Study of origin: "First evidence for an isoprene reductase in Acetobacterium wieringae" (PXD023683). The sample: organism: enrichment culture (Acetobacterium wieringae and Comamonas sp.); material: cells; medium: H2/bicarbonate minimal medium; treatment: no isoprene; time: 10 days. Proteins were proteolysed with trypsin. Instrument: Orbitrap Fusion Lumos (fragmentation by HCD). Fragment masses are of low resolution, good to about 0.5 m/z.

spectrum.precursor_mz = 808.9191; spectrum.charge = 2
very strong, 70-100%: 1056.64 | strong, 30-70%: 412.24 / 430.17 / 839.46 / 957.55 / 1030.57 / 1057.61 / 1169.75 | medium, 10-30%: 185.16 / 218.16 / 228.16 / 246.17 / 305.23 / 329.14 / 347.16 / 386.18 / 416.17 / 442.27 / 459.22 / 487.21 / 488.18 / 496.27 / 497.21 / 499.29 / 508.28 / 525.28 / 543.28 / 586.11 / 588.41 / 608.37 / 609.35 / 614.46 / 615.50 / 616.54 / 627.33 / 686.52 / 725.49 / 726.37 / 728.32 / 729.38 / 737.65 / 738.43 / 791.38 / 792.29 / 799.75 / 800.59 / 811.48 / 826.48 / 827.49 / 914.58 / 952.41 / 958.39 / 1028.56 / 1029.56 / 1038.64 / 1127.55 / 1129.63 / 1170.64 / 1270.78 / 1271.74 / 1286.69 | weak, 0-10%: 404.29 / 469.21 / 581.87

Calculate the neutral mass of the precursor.
1615.824 Da = 2 × (m/z − 1.00728).

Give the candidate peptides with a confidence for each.
1. TGSTTIVMTHEQIAK [almost certain]

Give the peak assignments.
{"218.16": "a_3 or y_2", "228.16": "b_3-H2O", "246.17": "b_3", "329.14": "b_4-H2O", "347.16": "b_4", "430.17": "b_5-H2O", "459.22": "y_4", "543.28": "b_6-H2O", "588.41": "y_5", "686.52": "y_12++", "725.49": "y_6", "791.38": "b_8", "792.29": "b_8 isotope", "826.48": "y_7", "827.49": "y_7 isotope", "957.55": "y_8", "958.39": "y_8 isotope", "1029.56": "b_10", "1038.64": "y_9-H2O", "1056.64": "y_9", "1057.61": "y_9 isotope", "1169.75": "y_10", "1170.64": "y_10 isotope", "1270.78": "y_11", "1271.74": "y_11 isotope", "1286.69": "b_12"}

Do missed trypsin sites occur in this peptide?
There are none.